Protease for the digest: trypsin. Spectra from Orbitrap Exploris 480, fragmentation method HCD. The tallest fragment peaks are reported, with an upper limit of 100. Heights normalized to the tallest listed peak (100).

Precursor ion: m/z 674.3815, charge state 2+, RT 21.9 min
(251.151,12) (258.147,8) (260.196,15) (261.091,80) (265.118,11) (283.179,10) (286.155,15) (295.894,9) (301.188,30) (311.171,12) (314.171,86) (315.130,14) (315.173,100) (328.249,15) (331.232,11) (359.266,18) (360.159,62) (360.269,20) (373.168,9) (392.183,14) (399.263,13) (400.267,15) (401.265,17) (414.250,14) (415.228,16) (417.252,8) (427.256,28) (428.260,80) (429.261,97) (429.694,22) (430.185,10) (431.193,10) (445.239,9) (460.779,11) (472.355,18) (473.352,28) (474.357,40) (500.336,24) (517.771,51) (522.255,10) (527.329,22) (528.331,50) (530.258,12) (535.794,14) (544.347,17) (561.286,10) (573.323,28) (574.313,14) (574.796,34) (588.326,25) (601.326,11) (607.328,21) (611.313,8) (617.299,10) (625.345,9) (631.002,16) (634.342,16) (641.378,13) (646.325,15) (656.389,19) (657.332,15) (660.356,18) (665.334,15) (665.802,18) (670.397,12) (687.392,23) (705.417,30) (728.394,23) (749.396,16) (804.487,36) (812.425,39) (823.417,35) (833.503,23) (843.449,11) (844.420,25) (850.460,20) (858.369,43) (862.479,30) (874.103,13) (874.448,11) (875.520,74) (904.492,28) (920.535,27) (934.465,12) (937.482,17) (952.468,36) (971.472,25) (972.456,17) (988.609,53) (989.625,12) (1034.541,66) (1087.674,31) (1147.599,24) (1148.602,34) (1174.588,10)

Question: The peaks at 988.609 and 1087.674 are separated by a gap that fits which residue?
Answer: The gap equals 99.065 and corresponds to valine (V), which has a residue mass of 99.068.

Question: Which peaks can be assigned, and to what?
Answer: 261.091 = b2, 360.159 = b3, 429.261 = y8-18^2+, 544.347 = y10^2+, 601.326 = b11^2+, 625.345 = b6-18, 705.417 = y6, 804.487 = y7, 875.520 = y8, 988.609 = y9, 1087.674 = y10

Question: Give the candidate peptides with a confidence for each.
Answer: MEVIAVTDKITK
Est. probability: 99%

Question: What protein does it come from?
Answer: Restriction/modification enzyme (MXAN_1808, Q1DBB9), residues 664 to 675.

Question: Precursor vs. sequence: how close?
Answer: m/z calculated: 674.3812. Resulting error: +0.4 ppm.